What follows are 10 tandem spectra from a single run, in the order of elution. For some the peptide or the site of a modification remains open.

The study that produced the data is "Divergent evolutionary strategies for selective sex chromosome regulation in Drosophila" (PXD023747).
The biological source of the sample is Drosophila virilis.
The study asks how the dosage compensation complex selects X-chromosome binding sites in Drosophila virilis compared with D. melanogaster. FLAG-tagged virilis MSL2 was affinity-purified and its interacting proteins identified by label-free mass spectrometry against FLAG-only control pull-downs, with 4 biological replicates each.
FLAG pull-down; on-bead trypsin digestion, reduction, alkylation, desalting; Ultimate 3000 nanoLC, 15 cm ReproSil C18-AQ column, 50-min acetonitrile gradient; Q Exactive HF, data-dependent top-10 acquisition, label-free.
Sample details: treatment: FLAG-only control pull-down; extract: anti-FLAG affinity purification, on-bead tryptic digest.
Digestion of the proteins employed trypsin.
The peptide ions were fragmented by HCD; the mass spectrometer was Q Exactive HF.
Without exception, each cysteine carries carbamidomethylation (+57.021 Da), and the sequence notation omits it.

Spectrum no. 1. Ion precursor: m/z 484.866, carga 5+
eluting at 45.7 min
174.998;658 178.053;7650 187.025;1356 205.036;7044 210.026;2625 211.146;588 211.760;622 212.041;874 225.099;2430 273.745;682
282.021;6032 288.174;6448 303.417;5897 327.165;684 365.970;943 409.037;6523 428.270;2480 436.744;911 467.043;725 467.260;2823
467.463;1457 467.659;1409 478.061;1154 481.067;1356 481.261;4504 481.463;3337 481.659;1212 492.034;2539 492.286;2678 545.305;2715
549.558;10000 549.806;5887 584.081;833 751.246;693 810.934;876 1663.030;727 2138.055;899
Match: SHTEERVERPVVKPAEFRPR isolated at M+1
Confidence: 60%
Next best: none found
Labelled peaks: 428.270: y3+; 288.174: y4++; 436.744: y7++; 467.260: y19^5; 225.099: b2+; 481.067: parent-H2O^5; 481.261: parent-NH3^5; 467.463: y19^5 isotope; 481.463: parent-NH3^5 isotope; 481.659: parent-NH3^5 2nd isotope

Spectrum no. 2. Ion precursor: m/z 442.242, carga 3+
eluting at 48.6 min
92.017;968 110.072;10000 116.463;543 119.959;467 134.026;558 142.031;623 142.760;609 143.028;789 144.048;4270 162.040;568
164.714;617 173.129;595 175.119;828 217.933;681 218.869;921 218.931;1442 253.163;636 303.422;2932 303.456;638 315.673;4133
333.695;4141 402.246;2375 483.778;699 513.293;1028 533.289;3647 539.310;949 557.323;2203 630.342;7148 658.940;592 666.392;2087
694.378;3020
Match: RIWTHPMNLR isolated at M+1
Confidence: 99%
Next best: none found
Mods: none | Bond coverage: 5 of 9 | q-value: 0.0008 | Organism: Drosophila virilis
Labelled peaks: 175.119: y1+; 402.246: y3+; 533.289: y4+; 630.342: y5+; 315.673: y5++; 557.323: b4+; 694.378: b5+; 253.163: b2-NH3+; 539.310: b4-H2O+; 110.072: imm H

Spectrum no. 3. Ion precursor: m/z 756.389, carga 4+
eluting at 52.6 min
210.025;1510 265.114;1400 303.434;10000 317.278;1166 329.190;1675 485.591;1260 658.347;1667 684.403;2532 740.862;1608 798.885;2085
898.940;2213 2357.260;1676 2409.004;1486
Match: AATAKQLPISQDSLDSSSSSSTKASELPGR isolated at M+3
Confidence: 60%
Next best: none found
Labelled peaks: 329.190: y3+; 658.347: y6+; 740.862: y15++; 684.403: b7+

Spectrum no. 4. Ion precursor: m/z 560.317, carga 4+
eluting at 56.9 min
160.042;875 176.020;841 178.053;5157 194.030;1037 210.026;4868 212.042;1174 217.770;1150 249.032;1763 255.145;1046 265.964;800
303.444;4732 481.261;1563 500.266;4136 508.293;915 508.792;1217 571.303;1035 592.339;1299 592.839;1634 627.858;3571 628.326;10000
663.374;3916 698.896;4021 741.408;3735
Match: KAPKPAMPPPPAAAAVIGAPMPR isolated at M+2
Confidence: 90%
Next best: none found
Mods: none | Bond coverage: 9 of 22 | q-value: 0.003 | Organism: Drosophila virilis
Labelled peaks: 500.266: y4+; 571.303: y5+; 628.326: y6+; 741.408: y7+; 508.293: b10++; 592.339: b12++; 627.858: b13++; 663.374: b14++; 698.896: b15++; 255.145: y2-NH3+; 508.792: b10++ isotope; 592.839: b12++ isotope

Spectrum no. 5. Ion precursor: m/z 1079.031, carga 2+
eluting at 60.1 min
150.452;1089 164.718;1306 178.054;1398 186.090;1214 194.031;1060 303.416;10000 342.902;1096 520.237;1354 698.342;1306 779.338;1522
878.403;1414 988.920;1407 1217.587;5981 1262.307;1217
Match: VLNANADIEPELVCVNSN[+0.9840]GK
Confidence: 70%
Next best: VLNANADIEPELVCVN[+0.9840]SNGK - 20%
The peaks do not settle the modification site.
Organism: Drosophila virilis
Labelled peaks for the first candidate: 520.237: y5+; 779.338: y7+; 878.403: y8+; 1217.587: y11+; 698.342: b7+

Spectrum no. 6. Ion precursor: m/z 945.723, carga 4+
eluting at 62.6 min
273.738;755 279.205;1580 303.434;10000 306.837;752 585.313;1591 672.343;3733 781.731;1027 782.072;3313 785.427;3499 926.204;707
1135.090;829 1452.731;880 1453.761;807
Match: STAITPEPGKDDFGSDPFAALHAPTGQGQVLSPNAQR isolated at M+2
Confidence: 60%
Next best: none found
Labelled peaks: 585.313: y5+; 672.343: y6+; 785.427: y7+; 1452.731: y14+

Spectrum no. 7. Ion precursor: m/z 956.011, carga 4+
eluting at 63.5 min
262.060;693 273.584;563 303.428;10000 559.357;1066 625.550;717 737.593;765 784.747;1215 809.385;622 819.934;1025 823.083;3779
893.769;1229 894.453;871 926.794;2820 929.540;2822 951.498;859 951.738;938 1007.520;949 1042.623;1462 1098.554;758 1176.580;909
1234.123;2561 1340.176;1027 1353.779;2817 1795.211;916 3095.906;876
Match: WLRPSGGASGEKSATRKPDQLEDPDVLEQLTLLGR isolated at M+1
Confidence: 60%
Next best: none found
Labelled peaks: 559.357: y5+; 929.540: y8+; 1042.623: y9+; 1353.779: y12+; 1098.554: b11+; 784.747: b22+++; 1234.123: b23++; 823.083: b23+++; 1340.176: b25++; 893.769: b25+++; 926.794: b26+++; 1007.520: b28+++; 894.453: b9-H2O+; 951.498: parent-NH3++++

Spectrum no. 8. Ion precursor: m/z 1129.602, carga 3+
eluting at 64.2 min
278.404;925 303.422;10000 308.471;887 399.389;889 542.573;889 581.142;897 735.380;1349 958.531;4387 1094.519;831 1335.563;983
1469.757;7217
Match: LFTAQNIMRPQIQFKVPVDNSAQNPFKPR isolated at M+2
Confidence: 40%
Next best: LFTAQN[+0.9840]IMRPQIQFKVPVDNSAQNPFKPR isolated at M+1 - 10%
The extra dalton could be deamidation or an isotope peak.
Labelled peaks for the first candidate: 1469.757: y13+; 735.380: y13++; 958.531: b16++

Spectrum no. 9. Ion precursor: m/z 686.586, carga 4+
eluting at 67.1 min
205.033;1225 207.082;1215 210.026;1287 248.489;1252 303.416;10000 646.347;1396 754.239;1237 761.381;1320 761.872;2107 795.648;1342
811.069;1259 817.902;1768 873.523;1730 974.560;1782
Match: AMTYEEAQALIDDSTETGEIAKSLR isolated at M+1
Confidence: 60%
Next best: none found
Labelled peaks: 873.523: y8+; 974.560: y9+; 646.347: y12++; 761.381: y14++; 817.902: y15++

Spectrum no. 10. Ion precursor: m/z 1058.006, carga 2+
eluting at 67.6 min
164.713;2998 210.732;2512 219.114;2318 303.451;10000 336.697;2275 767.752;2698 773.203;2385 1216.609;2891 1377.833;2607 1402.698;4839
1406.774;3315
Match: FAFSCVWEVDNQANVLSK isolated at M+1
Confidence: 60%
Next best: none found
Labelled peaks: 1216.609: y11+; 1402.698: y12+; 219.114: b2+